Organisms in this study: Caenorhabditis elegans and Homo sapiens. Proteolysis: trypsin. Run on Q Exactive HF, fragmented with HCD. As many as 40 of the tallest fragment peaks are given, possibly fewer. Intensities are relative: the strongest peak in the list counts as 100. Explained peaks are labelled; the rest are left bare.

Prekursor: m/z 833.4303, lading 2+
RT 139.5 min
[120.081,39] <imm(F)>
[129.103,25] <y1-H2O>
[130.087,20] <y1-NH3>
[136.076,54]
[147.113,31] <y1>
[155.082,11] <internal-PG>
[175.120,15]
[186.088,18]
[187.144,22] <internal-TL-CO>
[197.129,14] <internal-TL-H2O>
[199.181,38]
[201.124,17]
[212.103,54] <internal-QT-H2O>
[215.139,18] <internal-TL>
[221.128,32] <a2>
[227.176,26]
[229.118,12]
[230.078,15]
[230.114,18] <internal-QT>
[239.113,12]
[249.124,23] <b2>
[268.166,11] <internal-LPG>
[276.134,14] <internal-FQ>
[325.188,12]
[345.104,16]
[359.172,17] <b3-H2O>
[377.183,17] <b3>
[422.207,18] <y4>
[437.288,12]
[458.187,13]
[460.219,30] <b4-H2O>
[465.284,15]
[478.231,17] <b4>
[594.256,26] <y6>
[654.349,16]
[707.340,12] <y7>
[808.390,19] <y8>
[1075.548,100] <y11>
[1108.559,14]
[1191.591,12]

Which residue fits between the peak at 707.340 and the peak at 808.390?
Subtraction gives 101.050, which matches the residue mass of threonine (T) (101.048).

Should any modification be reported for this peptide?
Modifications to report: none.

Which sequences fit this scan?
TFQTLPGITIGDMGSK - 99%

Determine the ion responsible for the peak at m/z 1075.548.
Ion: y11. m/z: 1075.548. Corresponds to the last 11 residues (PGITIGDMGSK), charge 1+.